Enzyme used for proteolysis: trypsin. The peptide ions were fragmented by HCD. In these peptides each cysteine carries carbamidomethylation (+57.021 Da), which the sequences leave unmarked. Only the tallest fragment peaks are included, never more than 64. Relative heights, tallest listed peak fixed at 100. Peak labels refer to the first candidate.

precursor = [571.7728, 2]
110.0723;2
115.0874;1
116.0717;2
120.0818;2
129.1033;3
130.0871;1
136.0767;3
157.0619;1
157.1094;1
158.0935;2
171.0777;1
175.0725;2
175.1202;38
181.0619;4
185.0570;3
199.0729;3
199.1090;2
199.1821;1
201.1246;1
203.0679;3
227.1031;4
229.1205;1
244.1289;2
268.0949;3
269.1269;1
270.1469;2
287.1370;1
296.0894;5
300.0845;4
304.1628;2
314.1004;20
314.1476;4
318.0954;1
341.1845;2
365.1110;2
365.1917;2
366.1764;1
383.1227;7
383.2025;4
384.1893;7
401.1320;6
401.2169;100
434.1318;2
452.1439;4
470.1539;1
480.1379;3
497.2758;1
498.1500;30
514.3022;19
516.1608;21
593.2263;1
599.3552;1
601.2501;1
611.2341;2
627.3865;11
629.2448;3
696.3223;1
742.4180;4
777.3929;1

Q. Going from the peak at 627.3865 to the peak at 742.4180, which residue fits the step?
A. Subtraction gives 115.0315, which matches the residue mass of aspartate (D) (115.0269).

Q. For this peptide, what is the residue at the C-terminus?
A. Arginine [R].

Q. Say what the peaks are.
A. y1 at 175.1202; y2 at 304.1628; y3 at 401.2169; y4 at 514.3022; y5 at 627.3865; y6 at 742.4180; b2 at 199.0729; b3 at 314.1004; b4 at 401.1320; b5 at 516.1608; b6 at 629.2448; y1-H2O at 157.1094; y1-NH3 at 158.0935; y2-NH3 at 287.1370; y3-H2O at 383.2025; y3-NH3 at 384.1893; y4-NH3 at 497.2758; b2-H2O at 181.0619; b3-H2O at 296.0894; b4-H2O at 383.1227; b5-H2O at 498.1500; b6-H2O at 611.2341; a2 at 171.0777; a6 at 601.2501; internal SD-CO at 175.0725; internal SD-H2O at 185.0570; internal PE-CO at 199.1090; internal DL-CO at 201.1246; internal SD at 203.0679; internal PE at 227.1031; internal DL at 229.1205; internal DSD-H2O at 300.0845; internal DSD at 318.0954

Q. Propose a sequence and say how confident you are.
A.
* [Gln->pyro-Glu]-QSDSDLIPER	near certain, 99%

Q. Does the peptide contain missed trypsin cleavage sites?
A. No missed sites.